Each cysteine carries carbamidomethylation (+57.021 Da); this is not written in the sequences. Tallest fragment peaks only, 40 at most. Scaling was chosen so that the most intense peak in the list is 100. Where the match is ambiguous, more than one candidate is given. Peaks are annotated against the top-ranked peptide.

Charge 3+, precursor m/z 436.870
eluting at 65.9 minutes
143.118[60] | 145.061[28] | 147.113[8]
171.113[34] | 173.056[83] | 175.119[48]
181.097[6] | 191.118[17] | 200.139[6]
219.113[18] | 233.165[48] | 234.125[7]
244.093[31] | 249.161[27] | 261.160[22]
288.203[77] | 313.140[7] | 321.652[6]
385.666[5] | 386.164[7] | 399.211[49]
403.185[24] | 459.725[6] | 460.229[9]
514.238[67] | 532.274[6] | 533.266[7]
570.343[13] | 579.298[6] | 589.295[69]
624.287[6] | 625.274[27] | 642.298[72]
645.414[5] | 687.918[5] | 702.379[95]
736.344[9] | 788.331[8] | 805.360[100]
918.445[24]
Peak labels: y1 +R 175.119, y3 +SH 399.211, y4 +D 514.238, y5 +Q 642.298, y5^2 321.652, y6 +Y 805.360, y6^2 403.185, y7 +L 918.445, y7^2 459.725, y8^2 +F 533.266, b2 +DG 173.056, b3 +A 244.093, y5-H2O 624.287, y5-NH3 625.274, y5-NH3^2 313.140, y6-NH3 788.331, a2 145.061, internal-AF-CO 191.118, internal-AF 219.113, internal-FL-CO 233.165, internal-FL 261.160
Candidate: DGAFLYQDSHR
Confidence: 0.99
Modified residues: none
Formula: C57H81N17O19
Calculated monoisotopic mass: 1307.5895 Da
Share of listed intensity explained: 61%
Cleavages seen: 8 of 10
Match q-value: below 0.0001
Taxon: Bdellovibrio bacteriovorus
Precursor neutral mass: 1307.588 Da
Order not shown by the fragments: D1-G2, S9-H10

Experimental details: Proteolysis: trypsin. MS/MS fragmentation: HCD.